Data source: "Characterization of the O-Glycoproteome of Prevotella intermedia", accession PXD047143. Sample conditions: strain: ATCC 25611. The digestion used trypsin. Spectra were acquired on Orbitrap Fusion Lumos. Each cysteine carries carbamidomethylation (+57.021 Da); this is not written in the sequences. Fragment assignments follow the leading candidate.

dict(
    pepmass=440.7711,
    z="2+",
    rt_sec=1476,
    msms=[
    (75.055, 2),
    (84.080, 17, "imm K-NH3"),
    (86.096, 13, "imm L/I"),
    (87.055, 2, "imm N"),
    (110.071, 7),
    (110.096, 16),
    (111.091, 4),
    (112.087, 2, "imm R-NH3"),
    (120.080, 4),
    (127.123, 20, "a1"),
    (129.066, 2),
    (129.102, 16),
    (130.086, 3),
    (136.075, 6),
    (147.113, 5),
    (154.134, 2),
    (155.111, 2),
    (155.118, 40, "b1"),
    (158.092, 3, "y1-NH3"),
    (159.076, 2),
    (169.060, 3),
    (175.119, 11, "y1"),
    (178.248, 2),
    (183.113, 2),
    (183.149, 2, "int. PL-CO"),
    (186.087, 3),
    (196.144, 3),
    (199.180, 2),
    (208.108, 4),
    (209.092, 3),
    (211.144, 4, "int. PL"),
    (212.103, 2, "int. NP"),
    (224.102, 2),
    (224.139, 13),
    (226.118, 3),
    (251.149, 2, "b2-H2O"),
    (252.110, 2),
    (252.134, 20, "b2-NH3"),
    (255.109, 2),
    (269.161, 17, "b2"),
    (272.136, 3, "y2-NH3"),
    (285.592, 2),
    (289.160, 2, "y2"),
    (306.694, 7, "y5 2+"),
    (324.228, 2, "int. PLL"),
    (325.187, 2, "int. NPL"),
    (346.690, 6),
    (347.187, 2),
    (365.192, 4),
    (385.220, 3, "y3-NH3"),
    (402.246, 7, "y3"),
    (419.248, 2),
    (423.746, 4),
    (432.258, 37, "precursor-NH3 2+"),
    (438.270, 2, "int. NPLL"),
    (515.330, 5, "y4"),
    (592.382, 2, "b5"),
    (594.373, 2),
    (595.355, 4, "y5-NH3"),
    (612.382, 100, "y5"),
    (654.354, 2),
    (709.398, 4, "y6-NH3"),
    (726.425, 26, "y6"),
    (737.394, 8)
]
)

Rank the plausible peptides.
{"[Delta:H(2)C(2)]-KNPLLNR": "fairly high, 90%"}

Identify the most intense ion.
m/z: 612.382 | Ion: y5 | Description: the last 5 residues (PLLNR), charge 1+